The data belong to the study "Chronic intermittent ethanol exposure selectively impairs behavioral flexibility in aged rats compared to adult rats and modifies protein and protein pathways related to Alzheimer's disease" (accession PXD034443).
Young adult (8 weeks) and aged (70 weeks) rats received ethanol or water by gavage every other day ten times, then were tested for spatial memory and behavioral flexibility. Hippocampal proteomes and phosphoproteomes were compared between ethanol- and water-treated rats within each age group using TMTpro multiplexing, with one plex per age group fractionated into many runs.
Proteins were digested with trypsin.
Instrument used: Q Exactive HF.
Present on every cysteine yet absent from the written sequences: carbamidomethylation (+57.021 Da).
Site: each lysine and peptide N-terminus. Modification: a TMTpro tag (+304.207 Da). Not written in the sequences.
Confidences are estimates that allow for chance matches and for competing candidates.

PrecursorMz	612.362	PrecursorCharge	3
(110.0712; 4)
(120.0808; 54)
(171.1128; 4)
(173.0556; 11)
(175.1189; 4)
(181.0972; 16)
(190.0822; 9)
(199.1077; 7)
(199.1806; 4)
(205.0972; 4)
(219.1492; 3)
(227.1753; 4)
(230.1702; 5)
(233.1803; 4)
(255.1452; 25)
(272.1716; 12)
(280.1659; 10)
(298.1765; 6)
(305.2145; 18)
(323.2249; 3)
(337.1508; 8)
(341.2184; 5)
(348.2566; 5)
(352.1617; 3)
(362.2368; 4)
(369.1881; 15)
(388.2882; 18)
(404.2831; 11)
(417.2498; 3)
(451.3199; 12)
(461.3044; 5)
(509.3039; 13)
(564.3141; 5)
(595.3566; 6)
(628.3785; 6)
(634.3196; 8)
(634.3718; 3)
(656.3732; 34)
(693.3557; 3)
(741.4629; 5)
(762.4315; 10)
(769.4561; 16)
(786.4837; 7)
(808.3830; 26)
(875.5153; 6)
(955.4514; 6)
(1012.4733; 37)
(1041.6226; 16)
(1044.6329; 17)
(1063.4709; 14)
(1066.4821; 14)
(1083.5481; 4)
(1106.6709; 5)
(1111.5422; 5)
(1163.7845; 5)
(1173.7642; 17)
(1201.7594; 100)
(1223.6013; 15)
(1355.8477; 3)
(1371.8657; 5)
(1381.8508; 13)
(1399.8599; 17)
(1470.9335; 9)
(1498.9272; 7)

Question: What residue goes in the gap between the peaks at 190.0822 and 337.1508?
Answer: Gap: 147.0686 | Match: phenylalanine (F) | Residue mass: 147.0684

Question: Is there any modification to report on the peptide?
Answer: Nope.

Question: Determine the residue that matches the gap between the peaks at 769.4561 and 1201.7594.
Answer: Taking the difference yields 432.3033, in agreement with lysine (K) with a TMTpro tag, residue mass 432.3021.

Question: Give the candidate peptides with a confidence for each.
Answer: GFFIKPTVFGN
Conf.: 0.99

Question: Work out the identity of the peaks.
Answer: 120.08 imm. F, 171.11 internal PT-CO, 173.06 y2-NH3, 181.10 internal PT-H2O, 190.08 y2, 199.11 internal PT, 205.10 internal FG, 280.17 internal PTV-H2O, 298.18 internal PTV, 305.21 whole tag, 337.15 y3, 362.24 b1, 509.30 b2, 628.38 a3, 634.32 y6, 656.37 b3, 741.46 a4, 769.46 b4, 1173.76 a5, 1201.76 b5, 1371.87 a7, 1381.85 b7-H2O, 1399.86 b7, 1470.93 a8, 1498.93 b8

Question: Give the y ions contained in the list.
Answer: y2, y3 and y6.

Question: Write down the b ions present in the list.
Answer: b1, b2, b3, b4, b5, b7 and b8.